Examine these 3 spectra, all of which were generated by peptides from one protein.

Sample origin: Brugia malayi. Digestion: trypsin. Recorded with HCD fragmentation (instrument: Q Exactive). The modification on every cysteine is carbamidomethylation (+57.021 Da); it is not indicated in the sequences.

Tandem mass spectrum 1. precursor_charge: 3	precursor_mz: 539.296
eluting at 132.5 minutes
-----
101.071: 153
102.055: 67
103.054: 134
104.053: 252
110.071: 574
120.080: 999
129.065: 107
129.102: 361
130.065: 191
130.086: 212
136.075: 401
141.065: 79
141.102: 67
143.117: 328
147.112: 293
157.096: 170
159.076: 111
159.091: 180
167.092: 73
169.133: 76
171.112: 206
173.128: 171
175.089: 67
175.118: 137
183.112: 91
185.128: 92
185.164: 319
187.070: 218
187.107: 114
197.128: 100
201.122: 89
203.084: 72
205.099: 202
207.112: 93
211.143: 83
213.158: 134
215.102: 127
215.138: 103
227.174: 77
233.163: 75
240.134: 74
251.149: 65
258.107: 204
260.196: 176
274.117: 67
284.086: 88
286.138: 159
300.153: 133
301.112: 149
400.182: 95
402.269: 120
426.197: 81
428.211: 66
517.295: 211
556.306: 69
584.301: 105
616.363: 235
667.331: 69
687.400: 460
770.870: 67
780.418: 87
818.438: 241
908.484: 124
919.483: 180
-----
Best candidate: IVGQDAITMAVDAALK (very strong)
Assigned peaks:
-----
101.071: 153 imm Q
102.055: 67 unassigned
103.054: 134 unassigned
104.053: 252 imm M
110.071: 574 unassigned
120.080: 999 unassigned
129.065: 107 unassigned
129.102: 361 y1-H2O
130.065: 191 unassigned
130.086: 212 y1-NH3
136.075: 401 unassigned
141.065: 79 unassigned
141.102: 67 unassigned
143.117: 328 unassigned
147.112: 293 y1
157.096: 170 unassigned
159.076: 111 unassigned
159.091: 180 unassigned
167.092: 73 unassigned
169.133: 76 unassigned
171.112: 206 unassigned
173.128: 171 unassigned
175.089: 67 unassigned
175.118: 137 unassigned
183.112: 91 unassigned
185.128: 92 unassigned
185.164: 319 a2
187.070: 218 unassigned
187.107: 114 unassigned
197.128: 100 unassigned
201.122: 89 unassigned
203.084: 72 unassigned
205.099: 202 unassigned
207.112: 93 unassigned
211.143: 83 unassigned
213.158: 134 b2
215.102: 127 unassigned
215.138: 103 unassigned
227.174: 77 unassigned
233.163: 75 unassigned
240.134: 74 unassigned
251.149: 65 unassigned
258.107: 204 internal-DAA
260.196: 176 y2
274.117: 67 unassigned
284.086: 88 unassigned
286.138: 159 internal-AVD
300.153: 133 internal-DAI
301.112: 149 internal-GQD
400.182: 95 internal-VGQD
402.269: 120 y4
426.197: 81 unassigned
428.211: 66 internal-QDAI
517.295: 211 y5
556.306: 69 a6
584.301: 105 b6
616.363: 235 y6
667.331: 69 unassigned
687.400: 460 y7
770.870: 67 unassigned
780.418: 87 b8-H2O
818.438: 241 y8
908.484: 124 unassigned
919.483: 180 y9
-----

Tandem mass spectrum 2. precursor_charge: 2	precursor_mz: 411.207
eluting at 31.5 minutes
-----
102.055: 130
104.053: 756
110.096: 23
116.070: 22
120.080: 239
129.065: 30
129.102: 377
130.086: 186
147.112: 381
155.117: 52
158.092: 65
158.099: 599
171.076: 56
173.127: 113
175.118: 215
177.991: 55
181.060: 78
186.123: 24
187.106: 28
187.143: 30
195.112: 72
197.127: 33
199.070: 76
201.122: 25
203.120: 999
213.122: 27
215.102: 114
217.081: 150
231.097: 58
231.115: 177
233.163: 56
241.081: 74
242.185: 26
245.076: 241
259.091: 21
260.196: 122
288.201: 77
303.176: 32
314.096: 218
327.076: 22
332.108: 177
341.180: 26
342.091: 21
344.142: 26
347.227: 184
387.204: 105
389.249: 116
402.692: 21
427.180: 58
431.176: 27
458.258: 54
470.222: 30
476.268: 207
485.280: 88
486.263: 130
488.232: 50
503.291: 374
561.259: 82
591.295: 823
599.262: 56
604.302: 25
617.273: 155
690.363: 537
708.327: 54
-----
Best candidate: MVDESLK (very strong)
Assigned peaks:
-----
102.055: 130 imm E
104.053: 756 imm M
110.096: 23 unassigned
116.070: 22 unassigned
120.080: 239 unassigned
129.065: 30 unassigned
129.102: 377 y1-H2O
130.086: 186 y1-NH3
147.112: 381 y1
155.117: 52 unassigned
158.092: 65 unassigned
158.099: 599 unassigned
171.076: 56 unassigned
173.127: 113 internal-SL-CO
175.118: 215 unassigned
177.991: 55 unassigned
181.060: 78 unassigned
186.123: 24 unassigned
187.106: 28 internal-VD-CO
187.143: 30 unassigned
195.112: 72 unassigned
197.127: 33 unassigned
199.070: 76 internal-ES-H2O
201.122: 25 internal-SL
203.120: 999 a2
213.122: 27 unassigned
215.102: 114 internal-VD
217.081: 150 internal-ES
231.097: 58 unassigned
231.115: 177 b2
233.163: 56 unassigned
241.081: 74 unassigned
242.185: 26 y2-H2O
245.076: 241 internal-DE
259.091: 21 unassigned
260.196: 122 y2
288.201: 77 unassigned
303.176: 32 unassigned
314.096: 218 internal-DES-H2O
327.076: 22 unassigned
332.108: 177 internal-DES
341.180: 26 unassigned
342.091: 21 unassigned
344.142: 26 internal-VDE
347.227: 184 y3
387.204: 105 unassigned
389.249: 116 unassigned
402.692: 21 precursor-NH3 2+
427.180: 58 unassigned
431.176: 27 internal-VDES
458.258: 54 y4-H2O
470.222: 30 unassigned
476.268: 207 y4
485.280: 88 unassigned
486.263: 130 unassigned
488.232: 50 unassigned
503.291: 374 unassigned
561.259: 82 unassigned
591.295: 823 y5
599.262: 56 unassigned
604.302: 25 unassigned
617.273: 155 unassigned
690.363: 537 y6
708.327: 54 unassigned
-----
Likely co-fragmented peptide: KTEEEINTLR/3 at m/z 411.55, with y1 175.118, y2 288.201, y3 389.249, b4 488.232, y4 503.291, b5 617.273

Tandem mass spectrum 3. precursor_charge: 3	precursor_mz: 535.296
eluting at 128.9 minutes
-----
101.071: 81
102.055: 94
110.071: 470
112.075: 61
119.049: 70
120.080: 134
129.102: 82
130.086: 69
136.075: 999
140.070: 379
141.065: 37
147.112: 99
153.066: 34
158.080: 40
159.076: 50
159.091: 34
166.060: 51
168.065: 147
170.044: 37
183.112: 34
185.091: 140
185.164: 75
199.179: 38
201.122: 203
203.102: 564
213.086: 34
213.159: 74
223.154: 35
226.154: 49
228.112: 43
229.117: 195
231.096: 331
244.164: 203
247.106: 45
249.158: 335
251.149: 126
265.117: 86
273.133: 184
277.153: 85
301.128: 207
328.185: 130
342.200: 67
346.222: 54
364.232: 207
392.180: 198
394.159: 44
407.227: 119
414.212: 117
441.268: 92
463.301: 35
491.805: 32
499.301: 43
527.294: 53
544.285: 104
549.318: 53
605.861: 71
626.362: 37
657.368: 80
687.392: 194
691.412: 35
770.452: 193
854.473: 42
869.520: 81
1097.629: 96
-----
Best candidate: TEYLDLVLIHYPK (very strong)
Assigned peaks:
-----
101.071: 81 unassigned
102.055: 94 imm E
110.071: 470 imm H
112.075: 61 unassigned
119.049: 70 unassigned
120.080: 134 unassigned
129.102: 82 y1-H2O
130.086: 69 y1-NH3
136.075: 999 imm Y
140.070: 379 unassigned
141.065: 37 unassigned
147.112: 99 y1
153.066: 34 unassigned
158.080: 40 unassigned
159.076: 50 unassigned
159.091: 34 unassigned
166.060: 51 unassigned
168.065: 147 unassigned
170.044: 37 unassigned
183.112: 34 unassigned
185.091: 140 unassigned
185.164: 75 internal-LV-CO
199.179: 38 unassigned
201.122: 203 internal-LD-CO
203.102: 564 a2
213.086: 34 b2-H2O
213.159: 74 internal-LV
223.154: 35 internal-IH-CO
226.154: 49 y2-H2O
228.112: 43 unassigned
229.117: 195 internal-LD
231.096: 331 b2
244.164: 203 y2
247.106: 45 unassigned
249.158: 335 internal-YL-CO
251.149: 126 internal-IH
265.117: 86 unassigned
273.133: 184 internal-HY-CO
277.153: 85 internal-YL
301.128: 207 internal-HY
328.185: 130 internal-DLV
342.200: 67 internal-LDL
346.222: 54 unassigned
364.232: 207 internal-LIH
392.180: 198 internal-YLD
394.159: 44 b3
407.227: 119 y3
414.212: 117 internal-IHY
441.268: 92 internal-LDLV
463.301: 35 internal-VLIH
491.805: 32 y8 2+
499.301: 43 unassigned
527.294: 53 internal-LIHY
544.285: 104 y4
549.318: 53 y9 2+
605.861: 71 y10 2+
626.362: 37 unassigned
657.368: 80 y5
687.392: 194 y11 2+
691.412: 35 unassigned
770.452: 193 y6
854.473: 42 unassigned
869.520: 81 y7
1097.629: 96 y9
-----

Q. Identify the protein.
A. Bm4305 (Bm4305, A0A0H5S564).

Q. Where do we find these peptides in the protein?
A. IVGQDAITMAVDAALK (29-44), MVDESLK (100-106), TEYLDLVLIHYPK (110-122).

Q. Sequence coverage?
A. Of 296 residues, they cover 36 (12%).